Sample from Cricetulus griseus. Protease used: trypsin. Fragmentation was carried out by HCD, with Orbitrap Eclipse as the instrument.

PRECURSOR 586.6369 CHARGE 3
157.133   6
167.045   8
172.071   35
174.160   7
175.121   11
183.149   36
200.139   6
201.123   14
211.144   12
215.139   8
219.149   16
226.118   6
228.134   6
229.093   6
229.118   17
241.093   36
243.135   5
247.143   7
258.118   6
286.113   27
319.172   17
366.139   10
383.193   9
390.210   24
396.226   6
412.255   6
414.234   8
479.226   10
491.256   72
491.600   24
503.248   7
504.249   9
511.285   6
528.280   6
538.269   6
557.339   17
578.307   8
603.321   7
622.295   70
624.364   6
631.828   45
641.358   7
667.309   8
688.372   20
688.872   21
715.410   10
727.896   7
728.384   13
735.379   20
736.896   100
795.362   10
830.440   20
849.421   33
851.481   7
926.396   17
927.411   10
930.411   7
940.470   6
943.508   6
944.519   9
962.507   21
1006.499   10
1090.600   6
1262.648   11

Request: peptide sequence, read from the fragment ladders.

The precursor is at m/z 586.6369, its charge is 3+, and its neutral mass is 1756.889 Da.

y series (read from the C-terminus; start 19.018, water plus a proton):
y1 175.121: +156.103 = R
y3 319.172: +144.051 = possibly G + S
y4 390.210: +71.038 = A
y5 491.256: +101.046 = T
y6 622.295: +131.039 = M
y7 735.379: +113.084 = L/I
y8 849.421: +114.042 = N
y9 962.507: +113.086 = L/I
y10 1090.600: +128.093 = K
y12 1262.648: +172.048 = possibly D + G
Last y ion to whole peptide (MH+): 495.25 = a gap that this step does not resolve

b ladder (N-terminus first), start = proton (1.007):
b ion 172.071: +171.064 = possibly G + N
b ion 286.113: +114.042 = N

Joining the ladders at b 286.113 and y 1262.648: 210.14 = possibly L/I + P

That gives [171.064 Da]N[210.14 Da][172.048 Da]KLNLMTA[144.051 Da]R; these steps do not settle the rest. Mass does not tell L from I, so L stands for either.

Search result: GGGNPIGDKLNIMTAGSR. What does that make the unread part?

GGG accounts for the 171.064 gap (calc. 171.064).
PI accounts for the 210.14 gap (calc. 210.137).
GD accounts for the 172.048 gap (calc. 172.048).
GS accounts for the 144.051 gap (calc. 144.053).
The whole peptide comes to 1756.889 Da, against 1756.889 measured.

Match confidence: 99%
Peak annotations: y14++ (736.896); y5 (491.256); y6 (622.295); y12++ (631.828); internal PI-CO (183.149); b3 (172.071); y8 (849.421); b4 (286.113); y4 (390.210); y9 (962.507); y13++ isotope (688.872); y13++ (688.372); y7 (735.379); y3 (319.172); y14-NH3++ (728.384); internal PI (211.144); y12 (1262.648); y1 (175.121); b11-NH3 (1006.499); b5-NH3 (366.139); b6-NH3 (479.226); internal PIGD (383.193); internal IGDK (414.234); y14-H2O++ (727.896); y11++ (603.321); y10 (1090.600); internal LN (228.134); internal GGN (229.093); internal PIGDK (511.285); a4 (258.118); internal LN-CO (200.139)